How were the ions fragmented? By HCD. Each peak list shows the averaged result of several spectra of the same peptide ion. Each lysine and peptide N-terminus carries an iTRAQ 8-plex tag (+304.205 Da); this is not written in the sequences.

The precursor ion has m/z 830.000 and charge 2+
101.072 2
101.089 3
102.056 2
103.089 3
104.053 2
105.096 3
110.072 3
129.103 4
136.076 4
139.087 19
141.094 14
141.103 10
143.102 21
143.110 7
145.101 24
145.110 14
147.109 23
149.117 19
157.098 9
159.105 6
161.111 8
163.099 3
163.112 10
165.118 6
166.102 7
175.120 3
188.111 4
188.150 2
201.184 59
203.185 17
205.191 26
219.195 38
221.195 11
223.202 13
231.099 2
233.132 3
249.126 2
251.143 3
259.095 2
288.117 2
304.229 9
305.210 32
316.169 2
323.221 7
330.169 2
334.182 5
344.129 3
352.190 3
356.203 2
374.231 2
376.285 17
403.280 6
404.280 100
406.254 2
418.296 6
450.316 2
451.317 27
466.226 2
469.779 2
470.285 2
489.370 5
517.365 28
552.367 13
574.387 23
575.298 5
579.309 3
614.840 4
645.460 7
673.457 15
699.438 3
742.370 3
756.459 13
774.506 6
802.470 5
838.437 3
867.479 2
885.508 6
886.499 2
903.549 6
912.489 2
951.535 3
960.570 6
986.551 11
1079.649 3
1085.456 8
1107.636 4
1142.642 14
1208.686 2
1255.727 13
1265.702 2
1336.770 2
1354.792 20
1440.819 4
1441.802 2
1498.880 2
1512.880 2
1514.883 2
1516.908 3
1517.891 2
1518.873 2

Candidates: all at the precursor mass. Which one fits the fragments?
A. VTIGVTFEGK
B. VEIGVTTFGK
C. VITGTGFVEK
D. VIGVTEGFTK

Option D.

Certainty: 0.99
What each peak is:
  102.056 imm(E)
  288.117 int(TEG)
  305.210 cleaved tag
  330.169 int(VTE)
  376.285 a1
  404.280 b1
  451.317 y1
  489.370 a2
  517.365 b2
  552.367 y2
  574.387 b3
  645.460 a4
  673.457 b4
  699.438 y3
  756.459 y4
  774.506 b5
  885.508 y5
  886.499 y5 isotope
  903.549 b6
  960.570 b7
  986.551 y6
  1079.649 a8
  1107.636 b8
  1142.642 y8
  1208.686 b9
  1255.727 y9